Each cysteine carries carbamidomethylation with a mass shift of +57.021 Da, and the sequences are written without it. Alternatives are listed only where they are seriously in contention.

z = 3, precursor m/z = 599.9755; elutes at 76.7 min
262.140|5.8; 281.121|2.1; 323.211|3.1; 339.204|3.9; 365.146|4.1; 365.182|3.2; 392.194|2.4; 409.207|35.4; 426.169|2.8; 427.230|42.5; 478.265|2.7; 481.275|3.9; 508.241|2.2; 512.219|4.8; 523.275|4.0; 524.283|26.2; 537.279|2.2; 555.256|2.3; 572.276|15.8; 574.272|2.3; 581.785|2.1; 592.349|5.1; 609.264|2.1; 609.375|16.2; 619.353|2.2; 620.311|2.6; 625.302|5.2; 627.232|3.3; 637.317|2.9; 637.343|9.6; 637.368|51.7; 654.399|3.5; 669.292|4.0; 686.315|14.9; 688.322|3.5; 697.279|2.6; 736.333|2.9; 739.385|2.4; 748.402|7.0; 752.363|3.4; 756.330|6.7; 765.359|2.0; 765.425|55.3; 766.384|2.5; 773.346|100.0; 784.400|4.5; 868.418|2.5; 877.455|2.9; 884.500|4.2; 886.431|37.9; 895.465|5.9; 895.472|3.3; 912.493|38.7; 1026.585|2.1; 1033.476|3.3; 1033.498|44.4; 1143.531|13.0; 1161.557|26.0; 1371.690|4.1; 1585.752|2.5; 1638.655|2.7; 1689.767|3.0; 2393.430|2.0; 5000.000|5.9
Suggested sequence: KPSNPIQFLSNYFDK - high
Modifications: none; Chemical formula: C84H124N20O24; Theoretical neutral mass: 1796.9097 Da; Mass error: -2.8 ppm; Share of listed intensity explained: 79%; Bonds covered: 10 of 14; Residues the ladder does not order: K1-N4, D14-K15
Interpreted peaks: 262.140 is y2; 409.207 is y3; 572.276 is y4; 686.315 is y5; 773.346 is y6; 886.431 is y7; 1033.498 is y8; 1161.557 is y9; 1371.690 is y11; 427.230 is b4; 524.283 is b5; 637.368 is b6; 765.425 is b7; 912.493 is b8; 669.292 is y5-17; 868.418 is y7-18; 619.353 is b6-18; 748.402 is b7-17; 895.465 is b8-17; 609.375 is a6; 884.500 is a8; 339.204 is internal PIQ; 365.146 is internal SNY; 426.169 is internal YFD

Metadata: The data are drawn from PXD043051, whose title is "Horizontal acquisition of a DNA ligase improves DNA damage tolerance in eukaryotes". The sample material stems from Adineta vaga. The sample: material: whole animal soluble protein extract. Digest: trypsin. Mass spectrometer: timsTOF Pro.